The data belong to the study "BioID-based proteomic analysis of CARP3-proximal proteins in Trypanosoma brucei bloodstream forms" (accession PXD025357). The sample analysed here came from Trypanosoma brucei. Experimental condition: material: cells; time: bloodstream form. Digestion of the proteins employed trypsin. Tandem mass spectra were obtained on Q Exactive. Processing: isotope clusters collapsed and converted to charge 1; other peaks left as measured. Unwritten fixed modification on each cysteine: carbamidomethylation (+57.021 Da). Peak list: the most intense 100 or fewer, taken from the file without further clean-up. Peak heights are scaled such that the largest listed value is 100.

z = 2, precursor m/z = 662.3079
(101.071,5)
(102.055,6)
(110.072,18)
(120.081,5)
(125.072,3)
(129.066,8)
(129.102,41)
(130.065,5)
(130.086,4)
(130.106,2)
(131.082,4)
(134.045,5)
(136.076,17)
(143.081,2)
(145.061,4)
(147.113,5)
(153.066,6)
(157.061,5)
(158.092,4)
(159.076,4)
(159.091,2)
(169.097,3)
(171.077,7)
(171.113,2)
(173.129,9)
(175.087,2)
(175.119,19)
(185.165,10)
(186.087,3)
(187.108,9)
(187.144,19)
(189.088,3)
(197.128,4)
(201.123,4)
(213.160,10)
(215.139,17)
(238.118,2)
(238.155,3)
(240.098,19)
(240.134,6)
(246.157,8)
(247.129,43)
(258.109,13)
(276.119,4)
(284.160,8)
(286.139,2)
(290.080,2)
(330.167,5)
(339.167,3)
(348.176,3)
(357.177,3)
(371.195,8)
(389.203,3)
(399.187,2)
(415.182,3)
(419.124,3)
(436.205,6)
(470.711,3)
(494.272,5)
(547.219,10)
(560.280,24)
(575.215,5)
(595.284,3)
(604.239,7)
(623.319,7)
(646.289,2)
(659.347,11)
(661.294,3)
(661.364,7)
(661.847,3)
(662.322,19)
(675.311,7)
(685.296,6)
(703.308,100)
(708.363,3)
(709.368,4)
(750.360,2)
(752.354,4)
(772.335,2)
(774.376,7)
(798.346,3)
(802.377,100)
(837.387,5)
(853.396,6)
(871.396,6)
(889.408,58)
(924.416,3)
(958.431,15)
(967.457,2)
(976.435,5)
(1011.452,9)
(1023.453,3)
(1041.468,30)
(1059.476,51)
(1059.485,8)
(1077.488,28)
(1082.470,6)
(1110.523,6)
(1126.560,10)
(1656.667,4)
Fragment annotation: 703.31 b6, 802.38 b7, 889.41 b8, 1059.48 b10-H2O, 247.13 y2, 1077.49 b10, 187.14 int TL-CO, 215.14 int TL, 958.43 b9-H2O, 258.11 int SST-H2O, 547.22 b4, 187.11 int VS, 604.24 b5, 675.31 a6, 774.38 a7, 171.08 int ST-H2O, 685.30 b6-H2O, 871.40 b8-H2O, 102.06 Imm-E, 436.21 b8-H2O 2+, 976.44 b9, 330.17 y3-H2O, 134.05 y1, 197.13 int TL-H2O, 276.12 int SST, 348.18 y3, 389.20 int SSTL, 419.12 int CEE, 169.10 int VS-H2O, 189.09 int ST, 415.18 int EEGV, 290.08 int CE, 286.14 int EGV
Peptide call: KCEEGVVSSTLD
Confidence in the match: confident, 99%
Elemental formula: C53H90N14O23S
Explained intensity: 55%
Bonds covered: 8 of 11
Observed mass: 1322.601 Da
Order not shown by the fragments: K1-E4